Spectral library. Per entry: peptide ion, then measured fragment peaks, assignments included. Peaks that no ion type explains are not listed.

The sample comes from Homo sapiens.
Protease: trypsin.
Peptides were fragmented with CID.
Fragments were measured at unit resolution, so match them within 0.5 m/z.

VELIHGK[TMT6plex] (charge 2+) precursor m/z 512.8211
229.11 24 b2
342.25 84 b3
376.32 52 y1
377.29 9 y1+i
399.02 58 y5^2
433.32 97 y2
434.30 19 y2+i
455.34 34 b4
503.95 91 p-H2O^2
552.41 8 y3-H2O
564.43 6 a5
570.31 100 y3
571.37 14 y3+i
592.28 31 b5
593.23 6 b5+i
649.27 20 b6
650.43 5 b6+i
683.37 18 y4
How sure: almost certain, 98%

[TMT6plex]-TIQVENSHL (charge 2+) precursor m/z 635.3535
269.17 17 y2
356.23 7 y3
470.19 9 y4
555.26 6 b3-NH3
569.97 95 b8^2
572.32 14 b3
599.13 10 y5
626.64 100 p-H2O^2
671.34 15 b4
698.35 6 y6
800.36 22 b5
914.40 24 b6
915.38 8 b6+i
983.50 16 b7-H2O
1001.60 55 b7
1002.63 12 b7+i
How sure: almost certain, 99%

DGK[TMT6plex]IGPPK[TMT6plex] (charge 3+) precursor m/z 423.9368
370.78 39 y5^2
376.24 46 y1
377.39 12 y1+i
418.10 100 p-H2O^3
447.82 27 b7^2
473.31 20 y2
530.29 31 b3
627.30 20 y4
628.39 8 y4+i
How sure: highly likely, 85%